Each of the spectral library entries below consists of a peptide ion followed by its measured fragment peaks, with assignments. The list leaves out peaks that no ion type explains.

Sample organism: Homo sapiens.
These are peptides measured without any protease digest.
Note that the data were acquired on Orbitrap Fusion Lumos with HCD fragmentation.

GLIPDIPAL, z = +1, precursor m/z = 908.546
    143.118 (0.01) [a2]
    171.113 (0.03) [b2]
    203.139 (0.06) [y2]
    282.181 (0.03) [y3-H2O]
    284.197 (0.13) [b3]
    300.191 (1.00) [y3]
    324.227 (0.02) [int LIP]
    326.171 (0.45) [int IPD]
    353.255 (0.02) [a4]
    381.250 (0.02) [b4]
    413.275 (0.13) [y4]
    423.224 (0.03) [int PDIP]
    439.255 (0.03) [int LIPD]
    468.282 (0.24) [a5]
    478.266 (0.05) [b5-H2O]
    494.261 (0.05) [int PDIPA]
    496.277 (0.37) [b5]
    581.366 (0.19) [a6]
    591.351 (0.02) [b6-H2O]
    607.344 (0.01) [y6-H2O]
    609.365 (0.07) [b6]
    625.355 (0.15) [y6]
    738.440 (0.02) [y7]
Confidence: 99%

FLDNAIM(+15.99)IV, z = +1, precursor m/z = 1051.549
    120.081 (0.17) [immonium F]
    233.165 (0.42) [a2]
    261.160 (0.22) [b2]
    299.171 (0.37) [int NAI]
    301.114 (0.85) [int DNA]
    332.163 (0.46) [int AIM(+15.99)]
    343.162 (0.19) [int LDN]
    374.210 (0.16) [int IM(+15.99)I]
    376.186 (0.33) [b3]
    378.205 (0.19) [y3]
    414.198 (0.71) [int LDNA]
    490.230 (0.25) [b4]
    533.275 (0.30) [a5]
    544.239 (0.43) [b5-NH3]
    561.267 (1.00) [b5]
    646.357 (0.20) [a6]
    674.350 (0.30) [b6]
    757.391 (0.34) [b7-CH4SO]
    804.360 (0.33) [b7-NH3]
    821.389 (0.34) [b7]
Confidence: 99%

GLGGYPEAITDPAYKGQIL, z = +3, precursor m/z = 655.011
    132.102 (0.42) [y1]
    136.076 (0.84) [immonium Y]
    143.118 (0.69) [a2]
    171.113 (0.40) [b2]
    245.186 (0.26) [y2]
    298.139 (0.42) [int PEA]
    420.224 (0.35) [a5]
    445.261 (0.42) [y8++]
    448.219 (0.30) [b5]
    460.256 (0.22) [int PAYK]
    558.365 (0.18) [y5]
    627.301 (0.41) [int PEAITD]
    717.358 (0.23) [a8]
    721.429 (0.18) [y6]
    745.349 (0.66) [b8]
    758.418 (0.44) [y14++]
    889.518 (1.00) [y8]
    1105.582 (0.20) [y10]
Confidence: 99%